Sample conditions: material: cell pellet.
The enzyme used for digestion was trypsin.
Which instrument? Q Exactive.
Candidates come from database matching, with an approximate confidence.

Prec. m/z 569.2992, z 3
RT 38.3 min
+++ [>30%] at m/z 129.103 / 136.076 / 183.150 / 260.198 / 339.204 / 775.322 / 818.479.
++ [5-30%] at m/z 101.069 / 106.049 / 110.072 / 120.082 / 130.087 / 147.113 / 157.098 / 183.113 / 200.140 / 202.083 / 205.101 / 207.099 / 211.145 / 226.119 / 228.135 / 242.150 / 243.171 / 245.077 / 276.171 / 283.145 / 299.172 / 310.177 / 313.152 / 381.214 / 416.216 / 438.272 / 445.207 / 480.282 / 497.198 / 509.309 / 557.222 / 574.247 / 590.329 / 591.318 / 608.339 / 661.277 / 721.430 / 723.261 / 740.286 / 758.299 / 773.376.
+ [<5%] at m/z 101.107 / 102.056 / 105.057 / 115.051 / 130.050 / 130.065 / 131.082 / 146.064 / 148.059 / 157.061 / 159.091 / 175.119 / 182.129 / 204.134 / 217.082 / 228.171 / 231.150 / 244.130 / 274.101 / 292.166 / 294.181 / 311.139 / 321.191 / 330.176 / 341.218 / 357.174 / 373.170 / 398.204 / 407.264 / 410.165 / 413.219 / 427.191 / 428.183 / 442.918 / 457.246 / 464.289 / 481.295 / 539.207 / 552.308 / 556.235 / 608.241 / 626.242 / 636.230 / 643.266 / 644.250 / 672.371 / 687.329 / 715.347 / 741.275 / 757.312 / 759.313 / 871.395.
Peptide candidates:
1. SNKDESNIPIQVAYK (confident)
Elemental formula: C74H120N20O26
Theoretical neutral mass: 1704.8683 Da
Share of listed intensity explained: 61%
Fragment assignments: immonium K = 101.107 | immonium E = 102.056 | y1-H2O+ = 129.103 | y1-NH3+ = 130.087 | immonium Y = 136.076 | y1+ = 147.113 | b2+ = 202.083 | y2-H2O+ = 292.166 | QVA internal = 299.172 | y2+ = 310.177 | b3-NH3+ = 313.152 | b3+ = 330.176 | PIQ internal = 339.204 | IQV internal = 341.218 | KDE internal = 373.170 | y3+ = 381.214 | b4-H2O+ = 427.191 | NIPI internal = 438.272 | b4+ = 445.207 | y4+ = 480.282 | PIQVA internal = 509.309 | b5-H2O+ = 556.235 | b5-NH3+ = 557.222 | b5+ = 574.247 | y5-NH3+ = 591.318 | y5+ = 608.339 | b6-H2O+ = 643.266 | b6-NH3+ = 644.250 | b6+ = 661.277 | PIQVAY internal = 672.371 | y6+ = 721.430 | b7-H2O+ = 757.312 | b7-NH3+ = 758.299 | b7+ = 775.322 | y7+ = 818.479